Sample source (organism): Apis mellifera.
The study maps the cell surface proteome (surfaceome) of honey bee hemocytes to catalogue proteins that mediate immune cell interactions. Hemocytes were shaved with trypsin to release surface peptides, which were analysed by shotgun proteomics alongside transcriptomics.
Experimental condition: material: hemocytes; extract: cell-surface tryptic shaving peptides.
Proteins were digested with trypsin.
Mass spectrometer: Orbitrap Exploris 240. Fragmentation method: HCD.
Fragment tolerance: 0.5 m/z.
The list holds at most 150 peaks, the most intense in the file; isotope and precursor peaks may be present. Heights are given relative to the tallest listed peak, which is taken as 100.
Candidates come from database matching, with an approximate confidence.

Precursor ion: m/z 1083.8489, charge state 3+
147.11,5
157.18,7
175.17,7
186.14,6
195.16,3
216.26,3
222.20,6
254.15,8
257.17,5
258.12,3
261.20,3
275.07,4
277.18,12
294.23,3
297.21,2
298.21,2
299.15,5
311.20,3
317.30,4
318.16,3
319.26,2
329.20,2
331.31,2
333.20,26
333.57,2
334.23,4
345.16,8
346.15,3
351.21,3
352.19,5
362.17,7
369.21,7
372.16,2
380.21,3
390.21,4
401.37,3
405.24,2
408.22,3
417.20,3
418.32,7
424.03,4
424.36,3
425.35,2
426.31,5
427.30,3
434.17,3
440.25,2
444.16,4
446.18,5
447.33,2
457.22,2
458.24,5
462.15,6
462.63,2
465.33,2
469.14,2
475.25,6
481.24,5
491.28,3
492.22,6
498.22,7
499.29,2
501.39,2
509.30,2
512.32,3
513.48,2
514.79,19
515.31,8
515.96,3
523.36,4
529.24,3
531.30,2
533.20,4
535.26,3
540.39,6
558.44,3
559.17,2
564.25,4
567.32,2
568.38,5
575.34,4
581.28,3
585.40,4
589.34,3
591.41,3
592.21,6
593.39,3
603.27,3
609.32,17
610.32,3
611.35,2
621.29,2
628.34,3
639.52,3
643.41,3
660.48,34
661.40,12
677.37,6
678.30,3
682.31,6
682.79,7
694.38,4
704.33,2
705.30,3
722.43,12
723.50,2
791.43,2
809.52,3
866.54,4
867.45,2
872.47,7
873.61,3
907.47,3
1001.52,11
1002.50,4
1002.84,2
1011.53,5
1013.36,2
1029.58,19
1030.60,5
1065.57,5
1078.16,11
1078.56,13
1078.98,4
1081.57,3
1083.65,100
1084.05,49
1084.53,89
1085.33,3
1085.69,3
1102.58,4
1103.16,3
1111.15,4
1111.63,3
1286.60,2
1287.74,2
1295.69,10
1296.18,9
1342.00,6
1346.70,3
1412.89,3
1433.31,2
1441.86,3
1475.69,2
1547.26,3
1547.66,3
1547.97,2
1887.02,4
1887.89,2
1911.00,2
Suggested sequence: RPGSAVPSGGYPPVGGGYTEGYDRPDAYGPPR (near certain)
PTMs: none; Calculated mass: 3248.5275 Da; Matched intensity: 29%; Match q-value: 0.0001; Protein: Spidroin-2 isoform X1 (409486, A0A7M7MP74); Taxon: Apis mellifera; Order not fixed by the main ion series: S4-A5, S8-G9, P12-G16, G17-E20, G21-D23, P25-D26
Marked peaks: 157.18 y1-H2O; 175.17 y1; 254.15 b2; 294.23 b3-NH3; 311.20 b3; 333.20 b7²⁺; 351.21 y3-H2O; 352.19 y3-NH3; 369.21 y3; 380.21 b4-H2O; 405.24 b9²⁺; 408.22 y4-H2O; 426.31 y4; 469.14 b5; 514.79 y9²⁺; 540.39 a6; 568.38 b6; 589.34 y5; 660.48 y6; 661.40 y6 13C; 682.31 y12²⁺; 791.43 b9-H2O; 809.52 b9; 866.54 b10; 867.45 b10 13C; 872.47 y8; 873.61 y8 13C; 907.47 y16²⁺; 1001.52 a11; 1029.58 b11; 1030.60 b11 13C; 1078.16 p-H2O³⁺; 1111.15 y21²⁺; 1286.60 b26-H2O²⁺; 1295.69 b26²⁺; 1412.89 b28²⁺; 1547.26 y31²⁺; 1887.02 b20; 1887.89 b20 13C